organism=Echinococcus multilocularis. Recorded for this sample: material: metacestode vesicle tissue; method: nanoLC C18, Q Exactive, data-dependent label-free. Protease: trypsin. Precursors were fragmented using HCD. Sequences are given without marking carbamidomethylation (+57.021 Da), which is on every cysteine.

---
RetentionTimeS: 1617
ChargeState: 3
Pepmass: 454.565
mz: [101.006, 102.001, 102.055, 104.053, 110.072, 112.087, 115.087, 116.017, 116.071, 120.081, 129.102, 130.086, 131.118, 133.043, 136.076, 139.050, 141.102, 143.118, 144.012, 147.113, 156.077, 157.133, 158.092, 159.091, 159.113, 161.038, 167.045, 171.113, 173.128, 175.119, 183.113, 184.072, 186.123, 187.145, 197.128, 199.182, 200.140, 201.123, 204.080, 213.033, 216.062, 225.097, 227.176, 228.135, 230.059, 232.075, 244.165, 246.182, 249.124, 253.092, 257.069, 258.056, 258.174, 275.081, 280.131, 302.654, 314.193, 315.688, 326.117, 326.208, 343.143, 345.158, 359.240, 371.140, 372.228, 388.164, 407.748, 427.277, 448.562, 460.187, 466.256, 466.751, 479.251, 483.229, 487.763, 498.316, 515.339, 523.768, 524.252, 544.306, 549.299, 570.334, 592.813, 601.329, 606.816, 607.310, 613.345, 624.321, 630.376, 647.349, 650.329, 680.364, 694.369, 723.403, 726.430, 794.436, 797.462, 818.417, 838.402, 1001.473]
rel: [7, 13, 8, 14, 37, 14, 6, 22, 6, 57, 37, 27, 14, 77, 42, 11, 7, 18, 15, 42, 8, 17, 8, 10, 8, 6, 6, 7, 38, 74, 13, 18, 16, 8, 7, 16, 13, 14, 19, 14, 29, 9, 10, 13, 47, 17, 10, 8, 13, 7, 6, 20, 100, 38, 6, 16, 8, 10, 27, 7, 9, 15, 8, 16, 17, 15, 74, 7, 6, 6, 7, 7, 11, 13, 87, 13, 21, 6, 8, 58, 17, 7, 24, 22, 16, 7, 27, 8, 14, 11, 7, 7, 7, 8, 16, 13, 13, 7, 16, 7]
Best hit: CNLCALDAIRR - 99%
Modifications: only the fixed ones
Chemical formula: C54H96N20O17S2
Monoisotopic mass: 1360.6704 Da
Bond coverage: 8 of 10
Protein: Rab GDP dissociation inhibitor (EmuJ_000767200, A0A068YD19)
Residues: 203-213
Order not shown by the fragments: A8-R10
Explained peaks: imm R-NH3 at 112.087; a1 at 133.043; y1-NH3 at 158.092; y1 at 175.119; internal NL-CO at 200.140; internal CA-CO at 204.080; internal NL at 228.135; internal CA at 232.075; b2-H2O at 257.069; b2-NH3 at 258.056; y4 2+ at 258.174; b2 at 275.081; y2-NH3 at 314.193; y5 2+ at 315.688; internal LCA at 345.158; b3-NH3 at 371.140; y6 2+ at 372.228; b3 at 388.164; y7 2+ at 407.748; y3-NH3 at 427.277; parent-H2O 3+ at 448.562; internal CALD at 460.187; y8-NH3 2+ at 479.251; y8 2+ at 487.763; y4-NH3 at 498.316; y4 at 515.339; y9 2+ at 544.306; y10-NH3 2+ at 592.813; y10 2+ at 601.329; y5-NH3 at 613.345; y6-NH3 at 726.430; y7-NH3 at 797.462